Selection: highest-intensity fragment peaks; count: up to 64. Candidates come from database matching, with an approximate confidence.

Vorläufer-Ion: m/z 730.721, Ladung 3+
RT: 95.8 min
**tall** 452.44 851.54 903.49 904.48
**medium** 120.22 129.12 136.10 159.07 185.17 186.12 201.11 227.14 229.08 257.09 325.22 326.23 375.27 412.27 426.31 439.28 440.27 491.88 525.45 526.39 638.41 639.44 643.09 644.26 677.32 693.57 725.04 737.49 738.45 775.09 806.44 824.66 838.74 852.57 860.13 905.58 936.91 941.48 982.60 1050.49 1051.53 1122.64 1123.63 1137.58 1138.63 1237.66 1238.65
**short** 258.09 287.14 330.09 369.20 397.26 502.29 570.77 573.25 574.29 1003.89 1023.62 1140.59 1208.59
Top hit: SPQVILVNMASFPECTAAAIK
Match probability: 85%
Could also be: another sequence or form 15%
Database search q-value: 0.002
Source protein: Ribosome-recycling factor, mitochondrial (Mrrf, Q9D6S7)
Residues: 140-160
Organism: Mus musculus
Stretches of unproven order: S1-P2, Q3-V4, T16-K21
What each peak is:
574.29 → y6+
677.32 → y7+
806.44 → y8+
903.49 → y9+
452.44 → y9++
1050.49 → y10+
1137.58 → y11+
1208.59 → y12+
1003.89 → y19++
185.17 → b2+
412.27 → b4+
638.41 → b6+
737.49 → b7+
369.20 → b7++
851.54 → b8+
982.60 → b9+
1140.59 → b11+
570.77 → b11++
644.26 → b12++
129.12 → y1-H2O+
1122.64 → b11-H2O+
1123.63 → b11-NH3+
725.04 → parent-H2O+++
120.22 → F immonium
639.44 → b6+ isotope
852.57 → b8+ isotope
904.48 → y9+ isotope
1051.53 → y10+ isotope
1138.63 → y11+ isotope

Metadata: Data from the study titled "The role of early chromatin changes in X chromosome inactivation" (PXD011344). Sample species: Mus musculus. The peptides come from proteins digested with trypsin. The mass spectrometer used was Orbitrap Fusion, with HCD as the fragmentation method. Expect fragment mass errors of up to 0.5 m/z.